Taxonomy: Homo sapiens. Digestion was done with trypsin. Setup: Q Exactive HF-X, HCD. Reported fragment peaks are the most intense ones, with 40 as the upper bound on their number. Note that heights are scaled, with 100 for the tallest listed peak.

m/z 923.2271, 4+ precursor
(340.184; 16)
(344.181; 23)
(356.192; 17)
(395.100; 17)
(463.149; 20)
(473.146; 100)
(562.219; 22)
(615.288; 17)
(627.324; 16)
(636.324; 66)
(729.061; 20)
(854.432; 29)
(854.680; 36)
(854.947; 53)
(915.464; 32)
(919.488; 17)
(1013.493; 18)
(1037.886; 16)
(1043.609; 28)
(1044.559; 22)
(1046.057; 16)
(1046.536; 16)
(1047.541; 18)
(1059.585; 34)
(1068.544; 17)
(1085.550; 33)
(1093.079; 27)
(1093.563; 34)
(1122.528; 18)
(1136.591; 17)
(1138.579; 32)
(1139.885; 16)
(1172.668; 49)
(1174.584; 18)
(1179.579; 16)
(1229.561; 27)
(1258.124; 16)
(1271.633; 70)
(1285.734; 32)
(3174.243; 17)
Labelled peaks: {"b3-H2O": 356.19, "y19+++": 729.06, "y18++": 1044.56, "y9": 1059.59, "y19++": 1093.08, "y30+++": 1138.58, "y10": 1172.67}
Peptide call: YLPELMAEKDSLDPSFTHAMQLLTAEIEKIQK - 0.60; alternatively none of these - 0.40
Precursor neutral mass: 3688.879 Da